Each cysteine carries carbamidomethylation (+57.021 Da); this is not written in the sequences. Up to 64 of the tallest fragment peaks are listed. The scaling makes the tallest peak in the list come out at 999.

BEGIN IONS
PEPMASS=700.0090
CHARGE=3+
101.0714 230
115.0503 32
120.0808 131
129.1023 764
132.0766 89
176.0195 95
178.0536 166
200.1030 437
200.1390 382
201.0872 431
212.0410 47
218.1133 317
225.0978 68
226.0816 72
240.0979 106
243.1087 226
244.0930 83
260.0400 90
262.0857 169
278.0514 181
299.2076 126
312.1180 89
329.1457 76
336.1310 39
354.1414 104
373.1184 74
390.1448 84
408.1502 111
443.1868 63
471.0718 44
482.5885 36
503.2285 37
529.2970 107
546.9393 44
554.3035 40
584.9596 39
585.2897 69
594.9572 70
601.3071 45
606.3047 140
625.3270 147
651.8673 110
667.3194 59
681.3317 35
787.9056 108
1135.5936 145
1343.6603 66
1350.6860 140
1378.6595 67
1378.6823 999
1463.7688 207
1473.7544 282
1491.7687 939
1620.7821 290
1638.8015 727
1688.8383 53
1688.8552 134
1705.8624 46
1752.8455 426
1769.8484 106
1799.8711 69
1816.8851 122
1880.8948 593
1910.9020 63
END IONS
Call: AKVTEKETTFNELM[Oxidation]NQQA - near certain, 99%
Modifications: oxidation on M14
Theoretical neutral mass: 2097.0048 Da
Precursor mass error: +0.2 ppm
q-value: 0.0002
Protein match: Trigger factor (tig, P0A851)
Location: 415-432
Taxon: Escherichia coli
Observed mass: 2097.005 Da
Ion assignments:
ion	m/z
Q immonium	101.07
F immonium	120.08
y2-18	200.10
b2	200.14
y2-17	201.09
y2	218.11
int NE-18	226.08
int NQ	243.11
int NE	244.09
int M[Oxidation]N	262.09
b3	299.21
y3-17	329.15
int M[Oxidation]NQ	390.14
y4-17	443.19
int LM[Oxidation]NQ	503.23
b5	529.30
b11^2	625.33
b12-17^2	681.33
b10	1135.59
a12	1350.69
b12	1378.68
a13	1463.77
b13-18	1473.75
b13	1491.77
b14-18	1620.78
b14	1638.80
b15-64	1688.84
b15	1752.85
b16	1880.89

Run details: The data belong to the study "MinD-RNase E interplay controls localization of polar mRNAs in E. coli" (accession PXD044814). The sample was sourced from Escherichia coli. Experimental condition: strain: chi1488 (minicell-producing); material: minicells (cell poles); extract: anti-GFP pull-down of MS2-GFP-bound RNA, on-bead tryptic digest. Proteolysis: trypsin. Mass spectrometer used: Q Exactive Plus. Multiply charged fragments may be listed at their singly charged m/z, since the data were charge-deconvoluted.